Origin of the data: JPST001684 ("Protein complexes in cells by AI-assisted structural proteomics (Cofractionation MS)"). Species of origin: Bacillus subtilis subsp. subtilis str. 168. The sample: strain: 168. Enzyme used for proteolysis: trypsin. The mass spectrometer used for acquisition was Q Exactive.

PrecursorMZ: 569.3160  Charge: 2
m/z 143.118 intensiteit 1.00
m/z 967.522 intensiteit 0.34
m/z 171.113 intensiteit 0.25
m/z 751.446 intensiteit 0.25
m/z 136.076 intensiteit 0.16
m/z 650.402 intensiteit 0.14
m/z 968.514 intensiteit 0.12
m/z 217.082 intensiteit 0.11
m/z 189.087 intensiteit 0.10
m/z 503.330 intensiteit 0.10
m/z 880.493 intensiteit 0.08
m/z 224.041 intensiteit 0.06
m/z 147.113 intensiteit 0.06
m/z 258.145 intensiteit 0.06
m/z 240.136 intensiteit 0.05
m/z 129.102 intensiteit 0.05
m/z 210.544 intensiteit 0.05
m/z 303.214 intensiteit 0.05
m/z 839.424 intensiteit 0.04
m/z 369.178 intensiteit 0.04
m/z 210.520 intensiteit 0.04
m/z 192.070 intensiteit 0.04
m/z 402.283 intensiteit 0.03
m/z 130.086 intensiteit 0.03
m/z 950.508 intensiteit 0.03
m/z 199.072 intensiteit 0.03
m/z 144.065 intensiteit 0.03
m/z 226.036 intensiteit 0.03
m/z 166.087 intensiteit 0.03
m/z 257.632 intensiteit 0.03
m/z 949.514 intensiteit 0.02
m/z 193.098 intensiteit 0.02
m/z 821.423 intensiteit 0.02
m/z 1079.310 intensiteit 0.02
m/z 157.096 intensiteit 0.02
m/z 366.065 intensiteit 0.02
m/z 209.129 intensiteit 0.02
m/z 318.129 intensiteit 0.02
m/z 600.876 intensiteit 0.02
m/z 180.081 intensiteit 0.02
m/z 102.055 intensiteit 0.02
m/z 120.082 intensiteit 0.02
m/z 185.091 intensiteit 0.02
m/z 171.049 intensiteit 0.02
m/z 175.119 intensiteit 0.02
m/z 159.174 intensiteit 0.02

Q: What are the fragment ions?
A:
147.113 → y_1 +K
303.214 → y_2 +R
402.283 → y_3 +V
503.330 → y_4 +T
650.402 → y_5 +F
751.446 → y_6 +T
880.493 → y_7 +E
967.522 → y_8 +S
171.113 → b_2 +GI
258.145 → b_3 +S
129.102 → y_1-H2O
130.086 → y_1-NH3
949.514 → y_8-H2O
240.136 → b_3-H2O
369.178 → b_4-H2O
143.118 → a_2
189.087 → SE-CO internal
199.072 → SE-H2O internal
217.082 → SE internal
318.129 → SET internal
102.055 → Imm-E
120.082 → Imm-F

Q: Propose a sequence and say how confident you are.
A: GISETFTVRK - 0.99

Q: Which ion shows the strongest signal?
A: m/z: 143.118 | Ion: a_2 | Description: the first 2 residues (GI), charge 1+, minus CO

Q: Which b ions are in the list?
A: b2 and b3.

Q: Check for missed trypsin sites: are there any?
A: missed=1; after R9.

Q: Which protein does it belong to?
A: Large ribosomal subunit protein bL19 (rplS, O31742), residues 54 to 63.